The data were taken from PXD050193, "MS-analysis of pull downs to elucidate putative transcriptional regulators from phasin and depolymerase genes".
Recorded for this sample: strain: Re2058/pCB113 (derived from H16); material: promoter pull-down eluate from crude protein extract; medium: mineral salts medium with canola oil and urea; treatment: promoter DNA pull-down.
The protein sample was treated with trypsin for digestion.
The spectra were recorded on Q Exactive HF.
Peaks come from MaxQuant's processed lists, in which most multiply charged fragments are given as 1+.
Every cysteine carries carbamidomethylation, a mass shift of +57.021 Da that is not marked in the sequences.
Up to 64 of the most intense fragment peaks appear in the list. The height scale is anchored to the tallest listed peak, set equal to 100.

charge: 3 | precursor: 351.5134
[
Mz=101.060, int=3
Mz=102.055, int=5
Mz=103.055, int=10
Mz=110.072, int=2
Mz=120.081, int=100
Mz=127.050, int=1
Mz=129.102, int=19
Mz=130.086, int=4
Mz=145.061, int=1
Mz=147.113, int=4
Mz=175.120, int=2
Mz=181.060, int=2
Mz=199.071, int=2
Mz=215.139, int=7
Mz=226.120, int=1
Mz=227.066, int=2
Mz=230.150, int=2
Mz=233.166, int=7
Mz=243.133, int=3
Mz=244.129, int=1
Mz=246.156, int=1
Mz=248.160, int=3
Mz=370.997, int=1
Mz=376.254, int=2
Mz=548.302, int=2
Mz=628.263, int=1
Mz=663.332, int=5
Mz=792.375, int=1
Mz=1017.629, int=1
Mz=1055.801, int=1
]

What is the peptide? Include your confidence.
FLEDGDKTK 99%

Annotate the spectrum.
Imm-F 120.081 | y1-H2O 129.102 | internal-LE-CO 215.139 | a2 233.166 | y6 663.332 | Imm-E 102.055 | y1-NH3 130.086 | y1 147.113 | y2 248.160 | internal-LE 243.133 | y3 376.254 | y5 548.302 | y2-H2O 230.150 | y7 792.375 | internal-DK 244.129